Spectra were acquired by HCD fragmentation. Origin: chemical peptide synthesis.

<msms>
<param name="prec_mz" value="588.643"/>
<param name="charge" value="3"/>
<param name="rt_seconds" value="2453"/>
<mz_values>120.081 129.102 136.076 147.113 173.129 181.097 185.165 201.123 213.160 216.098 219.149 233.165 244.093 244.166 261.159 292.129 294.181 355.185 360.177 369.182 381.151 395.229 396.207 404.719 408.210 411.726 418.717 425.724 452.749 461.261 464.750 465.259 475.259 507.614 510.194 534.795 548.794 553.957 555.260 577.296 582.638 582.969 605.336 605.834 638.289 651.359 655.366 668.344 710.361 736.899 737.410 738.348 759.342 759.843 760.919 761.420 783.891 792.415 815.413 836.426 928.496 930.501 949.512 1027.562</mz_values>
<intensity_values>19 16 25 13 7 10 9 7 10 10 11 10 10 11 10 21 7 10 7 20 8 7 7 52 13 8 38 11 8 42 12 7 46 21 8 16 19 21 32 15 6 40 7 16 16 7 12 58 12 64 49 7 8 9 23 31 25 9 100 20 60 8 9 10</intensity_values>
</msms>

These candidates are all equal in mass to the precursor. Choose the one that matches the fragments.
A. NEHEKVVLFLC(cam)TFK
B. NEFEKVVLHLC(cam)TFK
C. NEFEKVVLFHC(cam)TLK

Which one? A, NEHEKVVLFLC(cam)TFK. The counts of b and y ions that match are 22 for A, 9 for B and 3 for C.

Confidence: 99%
Explained peaks:
| m/z | ion |
|---|---|
| 815.41 | y6 |
| 928.50 | y7 |
| 668.34 | y5 |
| 475.26 | b8²⁺ |
| 582.97 | precursor-NH3³⁺ |
| 418.72 | b7²⁺ |
| 555.26 | y4 |
| 761.42 | y12²⁺ isotope |
| 760.92 | y12²⁺ |
| 507.61 | y12³⁺ |
| 836.43 | b7 |
| 369.18 | b6²⁺ |
| 548.79 | b9²⁺ |
| 120.08 | imm(F) |
| 129.10 | y1-H2O |
| 638.29 | b5 |
| 147.11 | y1 |
| 408.21 | y6²⁺ |
| 464.75 | y7²⁺ |
| 244.09 | b2 |
| 1027.56 | y8 |
| 216.10 | a2 |
| 233.17 | int. LF-CO |
| 213.16 | int. VL |
| 261.16 | int. LF |
| 185.17 | int. VL-CO |
| 949.51 | b8 |
| 510.19 | b4 |
| 381.15 | b3 |
| 360.18 | b6-H2O²⁺ |
| 605.34 | b10²⁺ |
| 294.18 | y2 |
| 395.23 | y3 |
| 582.64 | precursor-H2O³⁺ |